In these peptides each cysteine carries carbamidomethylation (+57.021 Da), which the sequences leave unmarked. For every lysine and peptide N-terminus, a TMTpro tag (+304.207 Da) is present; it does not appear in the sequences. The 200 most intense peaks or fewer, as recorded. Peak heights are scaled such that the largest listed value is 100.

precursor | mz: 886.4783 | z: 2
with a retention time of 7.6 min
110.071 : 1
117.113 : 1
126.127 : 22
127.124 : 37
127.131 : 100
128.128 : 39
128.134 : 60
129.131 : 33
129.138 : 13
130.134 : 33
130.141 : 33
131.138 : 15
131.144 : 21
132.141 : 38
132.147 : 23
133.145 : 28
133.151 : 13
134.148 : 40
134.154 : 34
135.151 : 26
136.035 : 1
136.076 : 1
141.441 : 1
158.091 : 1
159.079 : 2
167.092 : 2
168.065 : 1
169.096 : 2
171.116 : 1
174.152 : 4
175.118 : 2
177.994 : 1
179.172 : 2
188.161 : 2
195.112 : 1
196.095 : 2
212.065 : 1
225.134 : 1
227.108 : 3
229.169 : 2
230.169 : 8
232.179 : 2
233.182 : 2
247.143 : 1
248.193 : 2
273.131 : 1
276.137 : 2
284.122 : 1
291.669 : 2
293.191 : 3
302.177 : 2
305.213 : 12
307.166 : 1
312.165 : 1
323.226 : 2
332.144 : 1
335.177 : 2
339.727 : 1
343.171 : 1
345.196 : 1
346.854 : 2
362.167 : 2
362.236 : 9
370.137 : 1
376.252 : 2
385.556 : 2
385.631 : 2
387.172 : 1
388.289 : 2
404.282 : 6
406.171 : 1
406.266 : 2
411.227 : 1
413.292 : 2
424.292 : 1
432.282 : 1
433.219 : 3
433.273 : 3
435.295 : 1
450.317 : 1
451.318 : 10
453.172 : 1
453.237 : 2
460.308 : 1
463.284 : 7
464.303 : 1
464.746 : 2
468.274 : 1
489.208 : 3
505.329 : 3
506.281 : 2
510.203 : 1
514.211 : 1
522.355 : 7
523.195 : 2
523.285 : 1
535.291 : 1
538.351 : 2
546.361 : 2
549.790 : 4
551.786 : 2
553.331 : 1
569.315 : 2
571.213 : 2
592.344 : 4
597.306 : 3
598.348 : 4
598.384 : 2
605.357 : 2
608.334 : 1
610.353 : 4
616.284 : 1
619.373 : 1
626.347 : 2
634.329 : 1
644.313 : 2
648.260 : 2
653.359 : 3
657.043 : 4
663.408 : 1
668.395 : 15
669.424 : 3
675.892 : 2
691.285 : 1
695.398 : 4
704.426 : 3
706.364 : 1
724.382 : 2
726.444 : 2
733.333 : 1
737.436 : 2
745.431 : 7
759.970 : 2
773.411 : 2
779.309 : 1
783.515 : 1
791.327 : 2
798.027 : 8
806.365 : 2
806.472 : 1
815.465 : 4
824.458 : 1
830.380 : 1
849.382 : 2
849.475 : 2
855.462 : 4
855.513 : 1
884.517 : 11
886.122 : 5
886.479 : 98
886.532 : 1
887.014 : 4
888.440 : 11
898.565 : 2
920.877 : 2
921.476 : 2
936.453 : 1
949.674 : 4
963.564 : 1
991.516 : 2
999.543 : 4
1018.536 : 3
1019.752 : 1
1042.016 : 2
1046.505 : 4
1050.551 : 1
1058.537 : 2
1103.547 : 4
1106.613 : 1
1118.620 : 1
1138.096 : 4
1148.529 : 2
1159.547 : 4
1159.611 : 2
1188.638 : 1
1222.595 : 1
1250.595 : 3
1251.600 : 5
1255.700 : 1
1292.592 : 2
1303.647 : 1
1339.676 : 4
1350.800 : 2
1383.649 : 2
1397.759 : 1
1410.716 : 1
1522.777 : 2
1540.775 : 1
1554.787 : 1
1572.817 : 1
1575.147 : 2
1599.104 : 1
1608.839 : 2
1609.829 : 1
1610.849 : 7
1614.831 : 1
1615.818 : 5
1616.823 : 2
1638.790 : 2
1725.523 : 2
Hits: {"GTYFDGTGFAK": "99%"}
Modified residues: only the fixed ones
Molecular formula: C70[13C]14H124N14[15N]4O23
Calculated monoisotopic mass: 1770.9438 Da
Precursor mass error: -1.0 ppm
Intensity explained: 71%
Bond coverage: 9 of 10
Organism: Homo sapiens
Neutral mass: 1770.942 Da
Stretches of unproven order: G6-T7
Ions assigned: 126.13 reporter ion, 127.12 reporter ion, 127.13 reporter ion, 128.13 reporter ion, 128.13 reporter ion, 129.13 reporter ion, 129.14 reporter ion, 130.13 reporter ion, 130.14 reporter ion, 131.14 reporter ion, 131.14 reporter ion, 132.14 reporter ion, 132.15 reporter ion, 133.15 reporter ion, 133.15 reporter ion, 134.15 reporter ion, 134.15 reporter ion, 135.15 reporter ion, 136.08 immonium Y, 305.21 tag ion, 362.24 b(1), 451.32 y(1), 463.28 b(2), 505.33 y(2)-NH3, 522.36 y(2), 598.35 a(3), 608.33 b(3)-H2O, 626.35 b(3), 669.42 y(3), 726.44 y(4), 773.41 b(4), 884.52 y(6), 886.48 precursor²⁺, 888.44 b(5), 999.54 y(7), 1046.51 b(7), 1103.55 b(8), 1222.60 a(9), 1250.60 b(9), 1251.60 b(9)+i, 1410.72 y(10)

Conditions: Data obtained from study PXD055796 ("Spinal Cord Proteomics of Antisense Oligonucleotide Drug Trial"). The sample was prepared from Homo sapiens. Recorded for this sample: run type: fraction series; material: spinal cord tissue; extract: high-pH reversed-phase peptide fraction; fraction: 05. The digest was prepared with trypsin. Instrument = Orbitrap Astral; fragmentation = HCD.